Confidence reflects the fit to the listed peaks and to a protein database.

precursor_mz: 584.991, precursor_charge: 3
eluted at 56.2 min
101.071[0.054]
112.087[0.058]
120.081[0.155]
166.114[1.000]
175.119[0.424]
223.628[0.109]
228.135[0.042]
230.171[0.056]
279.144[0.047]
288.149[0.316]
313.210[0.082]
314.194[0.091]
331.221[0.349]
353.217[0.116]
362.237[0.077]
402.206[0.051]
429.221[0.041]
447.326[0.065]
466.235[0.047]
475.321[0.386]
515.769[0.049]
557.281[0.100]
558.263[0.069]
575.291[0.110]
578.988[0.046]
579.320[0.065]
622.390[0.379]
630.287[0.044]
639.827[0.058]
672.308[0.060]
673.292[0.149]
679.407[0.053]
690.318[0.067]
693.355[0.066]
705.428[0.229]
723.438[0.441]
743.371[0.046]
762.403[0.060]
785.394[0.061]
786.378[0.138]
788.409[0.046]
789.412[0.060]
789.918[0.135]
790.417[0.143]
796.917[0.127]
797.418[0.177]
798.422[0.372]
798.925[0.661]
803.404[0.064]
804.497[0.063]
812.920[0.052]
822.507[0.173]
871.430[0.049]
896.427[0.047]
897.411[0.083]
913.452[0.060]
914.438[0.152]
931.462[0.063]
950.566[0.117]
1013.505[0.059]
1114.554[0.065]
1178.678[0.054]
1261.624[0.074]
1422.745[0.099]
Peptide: (+304.21)-GIFTVQIDEDRR
Estimated confidence: near certain
Elemental formula: C70[13C]7H126N20[15N]2O24 | Calculated mass: 1751.9491 Da | Share of listed intensity explained: 73% | Cleavages seen: 11 of 11 | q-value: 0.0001 | Precursor neutral mass: 1751.951 Da | Residues the ladder does not order: none
Fragment assignments:
101.071,immonium Q
112.087,immonium R-NH3
120.081,immonium F
166.114,y2^2+
175.119,y1
223.628,y3^2+
228.135,int(VQ)
279.144,y4-H2O^2+
288.149,y4^2+
313.210,y2-H2O
314.194,y2-NH3
331.221,y2
362.237,b1
402.206,y6^2+
429.221,y3-NH3
447.326,a2
466.235,y7^2+
475.321,b2
515.769,y8^2+
557.281,y4-H2O
558.263,y4-NH3
575.291,y4
578.988,prec-H2O^3+
579.320,prec-NH3^3+
622.390,b3
639.827,y10^2+
672.308,y5-H2O
673.292,y5-NH3
690.318,y5
705.428,b4-H2O
723.438,b4
785.394,y6-H2O
786.378,y6-NH3
803.404,y6
804.497,b5-H2O
822.507,b5
913.452,y7-H2O
914.438,y7-NH3
931.462,y7
950.566,b6
1013.505,y8-NH3
1114.554,y9-NH3
1178.678,b8
1261.624,y10-NH3
1422.745,b10

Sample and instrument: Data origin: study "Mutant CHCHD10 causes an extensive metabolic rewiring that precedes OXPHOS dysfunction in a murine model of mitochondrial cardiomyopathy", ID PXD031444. The sample was prepared from Mus musculus. Sample details: material: heart. The digestion used trypsin. Mass spectrometer Orbitrap Fusion Lumos, fragmentation HCD.